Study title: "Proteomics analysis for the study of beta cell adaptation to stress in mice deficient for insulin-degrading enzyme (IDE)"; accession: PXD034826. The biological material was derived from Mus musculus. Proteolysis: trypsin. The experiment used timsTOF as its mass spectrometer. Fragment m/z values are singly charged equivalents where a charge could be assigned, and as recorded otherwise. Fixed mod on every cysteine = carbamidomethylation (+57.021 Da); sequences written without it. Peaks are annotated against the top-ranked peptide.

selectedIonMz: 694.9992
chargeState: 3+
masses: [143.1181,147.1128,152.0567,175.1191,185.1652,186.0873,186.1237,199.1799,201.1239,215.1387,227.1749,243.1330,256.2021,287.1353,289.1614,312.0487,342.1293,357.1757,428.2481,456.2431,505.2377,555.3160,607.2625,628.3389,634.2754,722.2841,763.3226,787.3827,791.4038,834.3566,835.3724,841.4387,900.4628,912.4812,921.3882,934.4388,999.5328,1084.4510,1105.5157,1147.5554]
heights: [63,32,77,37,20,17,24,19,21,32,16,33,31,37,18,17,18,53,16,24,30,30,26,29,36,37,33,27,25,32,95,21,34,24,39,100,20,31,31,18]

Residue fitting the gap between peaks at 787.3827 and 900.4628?
Delta = 113.0801; match: leucine or isoleucine (L/I) (residue mass 113.0841).

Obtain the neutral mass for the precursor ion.
Neutral mass: 2081.976 Da; formula: (m/z − 1.00728) × 3.

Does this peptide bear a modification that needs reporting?
No.

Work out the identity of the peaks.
{"y1 +R": 175.1191, "y2 +N": 289.1614, "y4 +SE": 505.2377, "y5 +E": 634.2754, "y6 +E": 763.3226, "y7 +A": 834.3566, "y8 +S": 921.3882, "y9 +Y": 1084.4510, "b7": 787.3827, "b8 +I": 900.4628, "b9 +V": 999.5328}

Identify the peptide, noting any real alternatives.
LKTEEGEIVYSAEESENR - very strong, 99%

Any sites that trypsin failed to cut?
The missed-cleavage count is 1, with no cut after K2.

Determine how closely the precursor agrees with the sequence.
The calculated m/z equals 694.9990; accordingly, the error equals +0.2 ppm.

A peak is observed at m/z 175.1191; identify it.
Ion y1 is the peak at m/z 175.1191: the last residue (R), charge 1+.

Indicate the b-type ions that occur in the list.
b7, b8 and b9.